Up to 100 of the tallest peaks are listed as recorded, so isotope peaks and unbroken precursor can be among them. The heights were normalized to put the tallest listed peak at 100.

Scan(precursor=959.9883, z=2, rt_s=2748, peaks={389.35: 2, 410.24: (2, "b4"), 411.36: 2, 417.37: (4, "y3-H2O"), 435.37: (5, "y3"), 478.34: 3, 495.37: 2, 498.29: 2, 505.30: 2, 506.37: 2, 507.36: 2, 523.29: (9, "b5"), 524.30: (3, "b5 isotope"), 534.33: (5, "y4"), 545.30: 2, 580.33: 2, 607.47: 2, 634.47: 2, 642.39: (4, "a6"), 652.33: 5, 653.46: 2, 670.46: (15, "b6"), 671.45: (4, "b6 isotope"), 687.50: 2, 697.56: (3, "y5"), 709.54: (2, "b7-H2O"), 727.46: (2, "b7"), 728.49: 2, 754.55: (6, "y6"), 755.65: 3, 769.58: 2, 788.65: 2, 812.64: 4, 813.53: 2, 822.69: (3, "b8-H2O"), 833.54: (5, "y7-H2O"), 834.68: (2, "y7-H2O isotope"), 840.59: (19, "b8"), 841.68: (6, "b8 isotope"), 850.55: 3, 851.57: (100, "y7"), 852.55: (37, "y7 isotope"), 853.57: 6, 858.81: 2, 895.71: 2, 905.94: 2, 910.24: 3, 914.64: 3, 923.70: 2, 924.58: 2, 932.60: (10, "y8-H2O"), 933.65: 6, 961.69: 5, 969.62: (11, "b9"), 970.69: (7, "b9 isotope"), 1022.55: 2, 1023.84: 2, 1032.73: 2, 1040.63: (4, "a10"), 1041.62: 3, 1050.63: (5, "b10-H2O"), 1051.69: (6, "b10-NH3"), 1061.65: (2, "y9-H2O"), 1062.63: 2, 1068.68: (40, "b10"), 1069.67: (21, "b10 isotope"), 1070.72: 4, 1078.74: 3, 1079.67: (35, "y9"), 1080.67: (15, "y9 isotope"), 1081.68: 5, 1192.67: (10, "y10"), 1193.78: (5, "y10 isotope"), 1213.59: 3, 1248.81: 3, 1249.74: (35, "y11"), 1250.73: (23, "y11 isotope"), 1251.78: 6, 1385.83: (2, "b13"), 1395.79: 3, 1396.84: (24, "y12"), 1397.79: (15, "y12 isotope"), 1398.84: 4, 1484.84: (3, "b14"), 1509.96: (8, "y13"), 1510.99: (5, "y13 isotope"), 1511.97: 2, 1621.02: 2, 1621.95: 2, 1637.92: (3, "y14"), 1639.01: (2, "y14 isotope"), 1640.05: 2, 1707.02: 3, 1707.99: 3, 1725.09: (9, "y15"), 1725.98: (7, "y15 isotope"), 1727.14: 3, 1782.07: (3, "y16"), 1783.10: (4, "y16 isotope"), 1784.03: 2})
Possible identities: {"HGSQLFGLEVPGYVYSR(+10)": 0.99}
Chemical formula: C82[13C]6H129N19[15N]4O25 | Error: +0.4 ppm | Share of listed intensity explained: 79% | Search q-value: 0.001 | Stretches of unproven order: Y15-R17

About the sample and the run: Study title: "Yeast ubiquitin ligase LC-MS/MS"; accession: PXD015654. Species sampled: Saccharomyces cerevisiae. Recorded for this sample: material: cells; medium: synthetic complete medium (SILAC light/heavy); time: early logarithmic phase. Protease: trypsin. Mass spectrometer LTQ Orbitrap Velos, fragmentation CID. Fragments were measured at unit resolution, so match them within 0.5 m/z.